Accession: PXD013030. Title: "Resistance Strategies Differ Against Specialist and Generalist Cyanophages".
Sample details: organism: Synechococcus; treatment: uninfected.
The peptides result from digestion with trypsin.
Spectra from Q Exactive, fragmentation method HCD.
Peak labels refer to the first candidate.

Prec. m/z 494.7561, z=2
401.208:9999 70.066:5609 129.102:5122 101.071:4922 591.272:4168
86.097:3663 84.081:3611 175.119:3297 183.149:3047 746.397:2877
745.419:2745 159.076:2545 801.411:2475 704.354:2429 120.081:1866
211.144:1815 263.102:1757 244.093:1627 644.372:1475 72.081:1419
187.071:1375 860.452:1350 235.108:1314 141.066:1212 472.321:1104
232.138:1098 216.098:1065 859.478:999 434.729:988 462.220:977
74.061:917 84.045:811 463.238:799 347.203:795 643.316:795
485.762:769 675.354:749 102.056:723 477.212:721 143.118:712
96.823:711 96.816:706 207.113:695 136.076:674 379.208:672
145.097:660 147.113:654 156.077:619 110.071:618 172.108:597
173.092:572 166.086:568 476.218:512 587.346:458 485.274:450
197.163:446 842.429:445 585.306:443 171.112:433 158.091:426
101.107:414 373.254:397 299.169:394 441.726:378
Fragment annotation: 175.119 y1 +R | 373.254 y3 +VV | 472.321 y4 +V | 587.346 y5 +D | 644.372 y6 +G | 745.419 y7 +T | 860.452 y8 +D | 244.093 b2 +[Carbamidomethyl]-AD | 158.091 y1-NH3 | 842.429 y8-H2O | 101.071 a1 | 216.098 a2 | 72.081 immonium V | 74.061 immonium T
Best hit: [Carbamidomethyl]-ADTGDVVVR [favoured]
Precursor neutral mass: 987.498 Da